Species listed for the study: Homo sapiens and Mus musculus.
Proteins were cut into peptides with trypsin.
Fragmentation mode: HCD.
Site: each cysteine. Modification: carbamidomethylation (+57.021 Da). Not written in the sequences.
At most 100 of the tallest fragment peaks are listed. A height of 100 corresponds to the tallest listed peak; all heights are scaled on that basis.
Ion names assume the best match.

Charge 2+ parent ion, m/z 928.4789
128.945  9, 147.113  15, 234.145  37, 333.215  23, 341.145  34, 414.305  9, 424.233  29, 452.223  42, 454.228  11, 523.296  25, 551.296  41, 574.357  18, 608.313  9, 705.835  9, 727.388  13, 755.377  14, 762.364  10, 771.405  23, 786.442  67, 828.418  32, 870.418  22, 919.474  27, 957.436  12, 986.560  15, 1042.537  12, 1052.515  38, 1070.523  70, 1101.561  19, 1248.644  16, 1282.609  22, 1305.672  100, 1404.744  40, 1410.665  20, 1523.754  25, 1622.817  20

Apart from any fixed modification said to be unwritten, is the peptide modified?
No, nothing to report.

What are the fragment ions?
* 147.113 = y1
* 234.145 = y2
* 333.215 = y3
* 341.145 = int. PDQ
* 424.233 = a5
* 452.223 = b5
* 454.228 = int. LPDQ
* 523.296 = a6
* 551.296 = b6
* 574.357 = y5
* 608.313 = b7
* 705.835 = b14^2
* 727.388 = a8
* 755.377 = b8
* 762.364 = b15^2
* 771.405 = y14^2
* 786.442 = y7
* 828.418 = y16^2
* 870.418 = b9
* 919.474 = precursor-H2O^2
* 957.436 = b10
* 986.560 = y9
* 1042.537 = a11
* 1052.515 = b11-H2O
* 1070.523 = b11
* 1101.561 = y10
* 1248.644 = y11
* 1282.609 = b13
* 1305.672 = y12
* 1404.744 = y13
* 1410.665 = b14
* 1523.754 = b15
* 1622.817 = b16

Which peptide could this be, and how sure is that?
SLGGHVGFDSLPDQLVSK - 0.99

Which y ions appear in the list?
y1, y2, y3, y5, y7, y9, y10, y11, y12, y13, y14 and y16.

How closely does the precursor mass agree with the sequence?
Compared with the calculated m/z (928.4811), the error amounts to -2.3 ppm.